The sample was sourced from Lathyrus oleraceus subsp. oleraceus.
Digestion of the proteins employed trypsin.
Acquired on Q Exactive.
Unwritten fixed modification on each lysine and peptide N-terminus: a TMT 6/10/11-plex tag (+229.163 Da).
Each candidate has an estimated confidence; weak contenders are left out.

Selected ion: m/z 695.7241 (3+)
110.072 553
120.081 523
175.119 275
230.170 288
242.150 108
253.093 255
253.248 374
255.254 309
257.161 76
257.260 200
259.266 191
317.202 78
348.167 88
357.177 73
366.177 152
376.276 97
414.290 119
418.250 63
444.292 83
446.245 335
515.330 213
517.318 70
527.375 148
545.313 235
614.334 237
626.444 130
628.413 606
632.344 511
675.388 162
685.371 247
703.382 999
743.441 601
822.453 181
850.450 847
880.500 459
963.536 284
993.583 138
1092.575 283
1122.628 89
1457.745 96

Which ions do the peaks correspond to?
y1 at 175.119 | y4 at 444.292 | y5 at 515.330 | y6 at 628.413 | y7 at 743.441 | y8 at 880.500 | y9 at 993.583 | y10 at 1122.628 | b1 at 317.202 | b2 at 446.245 | b3 at 545.313 | b4 at 632.344 | b5 at 703.382 | b6 at 850.450 | b7 at 963.536 | b8 at 1092.575 | b11 at 1457.745 | y2-17 at 257.161 | b4-18 at 614.334 | b5-18 at 685.371 | a2 at 418.250 | a3 at 517.318 | a5 at 675.388 | a6 at 822.453 | int IAG at 242.150 | int HD at 253.093 | int DIAG at 357.177 | int IHD at 366.177 | imm(H) at 110.072 | imm(F) at 120.081 | cleaved tag at 230.170

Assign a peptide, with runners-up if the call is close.
- SEVSAFLEIHDIAGLVR	firm, 99%